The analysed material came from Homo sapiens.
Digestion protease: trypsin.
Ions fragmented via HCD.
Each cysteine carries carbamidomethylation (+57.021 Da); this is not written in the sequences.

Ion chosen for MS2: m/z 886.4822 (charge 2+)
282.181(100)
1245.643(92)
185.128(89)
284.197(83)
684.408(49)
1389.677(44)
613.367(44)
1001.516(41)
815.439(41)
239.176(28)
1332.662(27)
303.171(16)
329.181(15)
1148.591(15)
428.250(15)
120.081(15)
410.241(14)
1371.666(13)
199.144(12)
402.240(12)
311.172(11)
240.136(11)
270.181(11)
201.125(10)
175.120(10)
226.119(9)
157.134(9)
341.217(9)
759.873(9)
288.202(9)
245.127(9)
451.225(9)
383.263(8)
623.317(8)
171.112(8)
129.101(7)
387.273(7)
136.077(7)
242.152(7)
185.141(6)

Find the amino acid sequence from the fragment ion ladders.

Precursor m/z = 886.4822, charge = 2+, neutral mass = 1770.950 Da.

y ions read from the C-terminal end; the starting point is water plus a proton (19.018):
y1 175.120: +156.102 = R
y2 288.202: +113.082 = L/I
y3 387.273: +99.071 = V
y5 613.367: +226.094 = perhaps E + P (order unknown)
y6 684.408: +71.041 = A
y7 815.439: +131.031 = M
y8 1001.516: +186.077 = W
y9 1148.591: +147.075 = F
y10 1245.643: +97.052 = P
y11 1332.662: +87.019 = S
y12 1389.677: +57.015 = G
Spacing between the final y ion and MH+: 382.28 = an unresolved gap

The b series goes from the N-terminus, and its starting value is a proton (1.007):
b2 185.128: +184.121 = perhaps A + L/I (order unknown)
b3 284.197: +99.069 = V
b4 383.263: +99.066 = V

The steps fix (184.121 Da)VVGSPFWMA(226.094 Da)VLR, where a mass stands for residues that they leave open. Mass does not tell L from I, so L stands for either.

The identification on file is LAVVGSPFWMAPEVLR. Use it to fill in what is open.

184.121 = LA (calculated 184.121)
226.094 = PE (calculated 226.095)
The whole peptide comes to 1770.949 Da, against 1770.950 measured.

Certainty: very strong
What each peak is: 175.120 is y1, 288.202 is y2, 387.273 is y3, 613.367 is y5, 684.408 is y6, 815.439 is y7, 1001.516 is y8, 1148.591 is y9, 1245.643 is y10, 623.317 is y10(2+), 1332.662 is y11, 1389.677 is y12, 185.128 is b2, 284.197 is b3, 383.263 is b4, 1371.666 is y12-H2O, 157.134 is a2, 171.112 is int. AV, 199.144 is int. VV, 245.127 is int. PF, 270.181 is int. AVV, 120.081 is imm(F)